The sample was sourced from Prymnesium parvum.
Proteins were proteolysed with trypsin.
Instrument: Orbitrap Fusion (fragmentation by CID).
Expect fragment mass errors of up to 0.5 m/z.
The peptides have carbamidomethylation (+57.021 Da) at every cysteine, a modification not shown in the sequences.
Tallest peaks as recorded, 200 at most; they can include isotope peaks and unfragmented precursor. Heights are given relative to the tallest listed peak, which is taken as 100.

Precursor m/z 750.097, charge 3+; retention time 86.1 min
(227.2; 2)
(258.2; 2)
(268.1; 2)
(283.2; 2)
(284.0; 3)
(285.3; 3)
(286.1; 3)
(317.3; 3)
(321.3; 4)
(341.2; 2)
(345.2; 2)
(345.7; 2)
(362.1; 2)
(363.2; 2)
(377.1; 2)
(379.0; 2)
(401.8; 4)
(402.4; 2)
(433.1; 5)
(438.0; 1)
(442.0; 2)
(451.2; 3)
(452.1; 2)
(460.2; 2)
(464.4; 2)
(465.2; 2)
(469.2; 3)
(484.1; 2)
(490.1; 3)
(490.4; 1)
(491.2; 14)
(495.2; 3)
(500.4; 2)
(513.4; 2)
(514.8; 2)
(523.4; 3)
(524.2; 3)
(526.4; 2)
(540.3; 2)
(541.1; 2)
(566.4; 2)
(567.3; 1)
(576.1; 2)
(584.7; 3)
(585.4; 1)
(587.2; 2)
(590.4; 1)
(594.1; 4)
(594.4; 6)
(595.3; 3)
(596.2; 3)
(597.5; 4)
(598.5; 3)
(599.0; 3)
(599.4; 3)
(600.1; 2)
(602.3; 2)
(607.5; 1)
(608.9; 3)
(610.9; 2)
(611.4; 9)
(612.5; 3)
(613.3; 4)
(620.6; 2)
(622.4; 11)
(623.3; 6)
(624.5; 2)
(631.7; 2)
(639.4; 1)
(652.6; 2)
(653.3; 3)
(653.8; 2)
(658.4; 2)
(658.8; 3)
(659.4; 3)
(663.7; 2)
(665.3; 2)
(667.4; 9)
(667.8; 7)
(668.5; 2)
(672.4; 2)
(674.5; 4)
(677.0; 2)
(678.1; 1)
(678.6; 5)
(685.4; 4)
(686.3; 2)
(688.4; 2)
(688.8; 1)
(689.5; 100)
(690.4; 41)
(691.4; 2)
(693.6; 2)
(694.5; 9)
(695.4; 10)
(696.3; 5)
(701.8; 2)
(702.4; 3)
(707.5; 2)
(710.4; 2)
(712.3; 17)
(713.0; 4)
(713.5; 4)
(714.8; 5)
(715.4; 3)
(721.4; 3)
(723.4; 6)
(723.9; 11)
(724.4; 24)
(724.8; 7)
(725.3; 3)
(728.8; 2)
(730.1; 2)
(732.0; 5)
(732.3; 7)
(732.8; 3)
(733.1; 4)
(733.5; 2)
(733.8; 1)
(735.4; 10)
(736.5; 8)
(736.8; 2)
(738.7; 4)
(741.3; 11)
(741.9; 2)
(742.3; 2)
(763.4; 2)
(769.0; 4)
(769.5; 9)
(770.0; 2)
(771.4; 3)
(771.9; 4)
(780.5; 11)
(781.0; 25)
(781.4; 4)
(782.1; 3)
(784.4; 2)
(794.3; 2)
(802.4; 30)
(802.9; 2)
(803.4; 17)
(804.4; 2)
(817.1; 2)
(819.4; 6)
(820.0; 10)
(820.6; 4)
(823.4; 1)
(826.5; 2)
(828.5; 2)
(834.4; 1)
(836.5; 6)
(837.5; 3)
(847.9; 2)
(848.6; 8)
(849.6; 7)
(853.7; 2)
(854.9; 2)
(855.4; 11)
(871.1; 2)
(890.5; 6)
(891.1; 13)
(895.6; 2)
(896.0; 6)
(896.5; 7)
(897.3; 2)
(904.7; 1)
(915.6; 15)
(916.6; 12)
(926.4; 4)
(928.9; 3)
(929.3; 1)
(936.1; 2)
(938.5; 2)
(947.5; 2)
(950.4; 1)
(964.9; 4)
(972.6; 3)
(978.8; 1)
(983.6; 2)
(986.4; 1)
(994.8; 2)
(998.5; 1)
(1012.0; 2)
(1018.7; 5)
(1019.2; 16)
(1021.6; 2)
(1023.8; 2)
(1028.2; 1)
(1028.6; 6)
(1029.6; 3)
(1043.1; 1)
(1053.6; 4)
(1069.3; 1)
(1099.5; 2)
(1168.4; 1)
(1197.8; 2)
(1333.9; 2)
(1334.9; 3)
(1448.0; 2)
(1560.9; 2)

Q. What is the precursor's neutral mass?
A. 2247.269 Da, the result of (m/z minus 1.00728) times 3.

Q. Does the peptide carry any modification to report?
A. None to report.

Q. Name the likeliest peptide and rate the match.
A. VLANAAATPDKPALILPTIGSSK, probability 0.99

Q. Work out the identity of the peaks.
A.
y3	321.3
y5	491.2
y7	689.5
y8	802.4
y9	915.6
y10	1028.6
y17^2+	855.4
b3	284.0
b5	469.2
b6	540.3
b7	611.4
b8	712.3
b14	1333.9
b14^2+	667.4
b15^2+	724.4
b16^2+	780.5
b8-H2O	694.5
b8-NH3	695.4
y16^2+ or b17-H2O^2+	820.0
b7 isotope	612.5
y7 isotope	690.4
b8-NH3 isotope	696.3
y10 isotope	1029.6